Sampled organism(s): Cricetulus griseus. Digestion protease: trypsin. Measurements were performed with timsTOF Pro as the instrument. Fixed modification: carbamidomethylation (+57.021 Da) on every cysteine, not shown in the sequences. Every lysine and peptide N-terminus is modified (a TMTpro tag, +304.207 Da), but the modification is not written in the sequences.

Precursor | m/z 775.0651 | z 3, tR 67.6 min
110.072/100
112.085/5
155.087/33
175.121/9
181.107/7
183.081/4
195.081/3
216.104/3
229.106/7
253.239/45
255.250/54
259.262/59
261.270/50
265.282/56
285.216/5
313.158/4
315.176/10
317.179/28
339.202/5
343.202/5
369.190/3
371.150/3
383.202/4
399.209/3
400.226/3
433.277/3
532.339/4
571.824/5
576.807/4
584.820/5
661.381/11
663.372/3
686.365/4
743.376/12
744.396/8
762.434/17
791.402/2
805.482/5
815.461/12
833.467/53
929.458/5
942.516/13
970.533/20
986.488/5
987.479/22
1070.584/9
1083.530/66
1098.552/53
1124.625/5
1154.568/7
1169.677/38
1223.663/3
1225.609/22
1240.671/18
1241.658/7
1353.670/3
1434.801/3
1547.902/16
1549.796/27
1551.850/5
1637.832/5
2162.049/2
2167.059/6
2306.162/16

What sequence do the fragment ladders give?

The neutral mass calculated from the precursor m/z 775.0651 and charge 3+ is 2322.173 Da.

From the C-terminus, the y series, with water plus one proton (19.018) as its origin:
y1 175.121: +156.103 = R
y? 400.226: +225.105 = a gap (could be P + Q, in either order)
y? 686.365: +286.139 = an open gap
y? 743.376: +57.011 = G
y? 929.458: +186.082 = W
y? 986.488: +57.030 = G
y? 1083.530: +97.042 = P
y? 1154.568: +71.038 = A
y? 1225.609: +71.041 = A
y? 1353.670: +128.061 = Q
From the last y ion up to MH+: 969.51 = an open gap

b ions read from the N-terminal end; the starting point is a proton (1.007):
b? 433.277: +432.270 = a gap (could be Q, or A + G, after taking off the terminal +304.21, in either order)
b? 532.339: +99.062 = V
b? 661.381: +129.042 = E
b? 762.434: +101.053 = T
b? 833.467: +71.033 = A
b? 970.533: +137.066 = H
b? 1240.671: +270.138 = a gap (could be N + R, in either order)
b? 1637.832: +397.161 = an open gap

So far the sequence reads [432.270 Da]VETAHQAAPGWG[286.139 Da][225.105 Da]R, with masses in place of the unread parts.

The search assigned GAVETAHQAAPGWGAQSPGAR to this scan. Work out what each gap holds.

432.270 = [TMTpro]-GA (calculated 432.266)
286.139 = AQS (calculated 286.128)
225.105 = PGA (calculated 225.111)
The whole peptide comes to 2322.179 Da, against 2322.173 measured.

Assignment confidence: confident, 99%
Interpreted peaks: immonium H (110.072) | y(1) (175.121) | y(4)-NH3 (383.202) | y(4) (400.226) | b(2) (433.277) | b(3) (532.339) | b(9)-NH3++ (576.807) | b(4) (661.381) | y(7) (686.365) | y(8) (743.376) | b(5) (762.434) | b(6)-H2O (815.461) | b(6) (833.467) | y(9) (929.458) | b(7) (970.533) | y(10) (986.488) | y(11) (1083.530) | y(12) (1154.568) | y(13) (1225.609) | b(10) (1240.671) | y(14) (1353.670) | b(14) (1637.832)